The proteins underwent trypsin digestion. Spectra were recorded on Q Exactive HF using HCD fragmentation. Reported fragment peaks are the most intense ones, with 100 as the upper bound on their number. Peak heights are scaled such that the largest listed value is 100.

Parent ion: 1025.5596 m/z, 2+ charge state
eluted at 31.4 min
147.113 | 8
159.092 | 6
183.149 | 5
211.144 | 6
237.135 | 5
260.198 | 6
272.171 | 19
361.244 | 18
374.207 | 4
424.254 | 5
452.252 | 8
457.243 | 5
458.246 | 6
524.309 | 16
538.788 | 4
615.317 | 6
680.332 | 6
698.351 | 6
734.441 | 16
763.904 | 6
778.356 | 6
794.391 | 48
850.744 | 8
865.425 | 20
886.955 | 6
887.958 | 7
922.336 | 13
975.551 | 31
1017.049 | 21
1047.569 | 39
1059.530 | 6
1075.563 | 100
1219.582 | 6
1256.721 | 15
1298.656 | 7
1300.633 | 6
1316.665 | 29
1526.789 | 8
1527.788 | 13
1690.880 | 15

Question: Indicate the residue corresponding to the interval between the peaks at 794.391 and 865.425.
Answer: The gap is 71.034, which matches alanine (A), residue mass 71.037.

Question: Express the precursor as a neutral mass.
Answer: (m/z − 1.00728) × 2 = 2049.105 Da.

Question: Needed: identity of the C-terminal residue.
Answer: Lysine [K].

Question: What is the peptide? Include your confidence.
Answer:
#1 RGHVTQDAPIPGSPLYTIK (99%)

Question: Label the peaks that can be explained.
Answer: 147.11 -> y1, 260.20 -> y2, 361.24 -> y3, 524.31 -> y4, 734.44 -> y6, 975.55 -> y9, 1256.72 -> y12, 794.39 -> b7, 865.43 -> b8, 1075.56 -> b10, 615.32 -> b12(2+), 1316.67 -> b13, 1526.79 -> b15, 763.90 -> b15(2+), 1298.66 -> b13-H2O, 698.35 -> b14-H2O(2+), 886.96 -> b17-H2O(2+), 1047.57 -> a10, 1017.05 -> prec-NH3(2+), 183.15 -> internal PI-CO, 211.14 -> internal PI, 237.14 -> internal HV, 374.21 -> internal PLY, 452.25 -> internal PIPGS, 1527.79 -> b15 iso1

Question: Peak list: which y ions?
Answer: y1, y2, y3, y4, y6, y9 and y12.

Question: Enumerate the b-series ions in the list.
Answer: b7, b8, b10, b12, b13 and b15.

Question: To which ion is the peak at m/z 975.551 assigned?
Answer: What appears at m/z 975.551 is y9, namely the last 9 residues (PGSPLYTIK), charge 1+.

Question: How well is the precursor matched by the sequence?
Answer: Expected m/z 1025.5576; deviation +1.9 ppm.